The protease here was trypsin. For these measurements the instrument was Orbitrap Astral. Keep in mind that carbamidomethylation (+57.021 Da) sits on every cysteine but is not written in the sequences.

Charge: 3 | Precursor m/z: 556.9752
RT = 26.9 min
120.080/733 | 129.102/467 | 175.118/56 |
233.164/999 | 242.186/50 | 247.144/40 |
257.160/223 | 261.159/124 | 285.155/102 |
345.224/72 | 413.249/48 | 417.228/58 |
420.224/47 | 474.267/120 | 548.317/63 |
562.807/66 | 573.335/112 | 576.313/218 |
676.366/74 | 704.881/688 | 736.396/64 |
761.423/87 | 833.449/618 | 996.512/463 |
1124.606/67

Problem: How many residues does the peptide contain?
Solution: It contains 15 residues.

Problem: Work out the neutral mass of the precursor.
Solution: The neutral mass is 1667.904 Da, from (m/z − 1.00728) × 3.

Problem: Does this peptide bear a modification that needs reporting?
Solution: No reportable modification.

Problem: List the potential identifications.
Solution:
  FIGGGLKYPYVEGLR: 99%

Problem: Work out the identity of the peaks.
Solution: 175.118 -> y1; 345.224 -> y3; 474.267 -> y4; 573.335 -> y5; 736.396 -> y6; 833.449 -> y7; 417.228 -> y7^2; 996.512 -> y8; 1124.606 -> y9; 562.807 -> y9^2; 676.366 -> y12^2; 704.881 -> y13^2; 761.423 -> y14^2; 261.159 -> b2; 233.164 -> a2; 242.186 -> LK internal; 285.155 -> IGGG internal; 120.080 -> immonium F